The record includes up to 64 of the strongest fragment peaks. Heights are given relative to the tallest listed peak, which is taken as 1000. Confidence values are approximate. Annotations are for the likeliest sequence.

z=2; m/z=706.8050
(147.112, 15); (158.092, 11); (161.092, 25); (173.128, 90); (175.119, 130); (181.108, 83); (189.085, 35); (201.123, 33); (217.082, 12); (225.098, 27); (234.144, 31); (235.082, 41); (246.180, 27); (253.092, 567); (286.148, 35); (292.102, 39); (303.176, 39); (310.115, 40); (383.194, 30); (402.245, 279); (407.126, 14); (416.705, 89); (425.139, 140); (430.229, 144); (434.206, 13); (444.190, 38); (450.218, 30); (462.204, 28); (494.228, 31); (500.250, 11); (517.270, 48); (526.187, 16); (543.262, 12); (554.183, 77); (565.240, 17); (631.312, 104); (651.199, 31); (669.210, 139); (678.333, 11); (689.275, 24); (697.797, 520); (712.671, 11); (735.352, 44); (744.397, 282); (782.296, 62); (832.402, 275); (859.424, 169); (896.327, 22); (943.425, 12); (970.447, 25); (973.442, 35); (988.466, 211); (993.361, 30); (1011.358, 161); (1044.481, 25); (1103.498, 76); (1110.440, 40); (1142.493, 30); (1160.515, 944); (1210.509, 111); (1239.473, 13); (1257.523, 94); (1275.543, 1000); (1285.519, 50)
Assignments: 175.119 y1 +R; 303.176 y2 +Q; 402.245 y3 +V; 517.270 y4 +D; 631.312 y5 +N; 744.397 y6 +L; 859.424 y7 +D; 988.466 y8 +E; 1103.498 y9 +D; 1160.515 y10 +G; 1275.543 y11 +D; 253.092 b2 +HD; 310.115 b3 +G; 425.139 b4 +D; 554.183 b5 +E; 669.210 b6 +D; 782.296 b7 +L; 896.327 b8 +N; 1011.358 b9 +D; 1110.440 b10 +V; 158.092 y1-NH3; 286.148 y2-NH3; 500.250 y4-NH3; 970.447 y8-H2O; 1142.493 y10-H2O; 1257.523 y11-H2O; 235.082 b2-H2O; 292.102 b3-H2O; 407.126 b4-H2O; 651.199 b6-H2O; 993.361 b9-H2O; 225.098 a2; 526.187 a5; 697.797 p-H2O++
First choice: HDGDEDLNDVQR
Confidence: secure, 99%
PTMs: none; Molecular formula: C55H85N19O25; Backbone bonds with an ion: 11 of 11

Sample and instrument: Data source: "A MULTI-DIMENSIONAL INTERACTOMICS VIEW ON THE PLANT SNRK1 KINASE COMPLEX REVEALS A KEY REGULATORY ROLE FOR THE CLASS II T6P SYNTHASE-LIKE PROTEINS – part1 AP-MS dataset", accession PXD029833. Sample from Arabidopsis thaliana. enzyme=trypsin.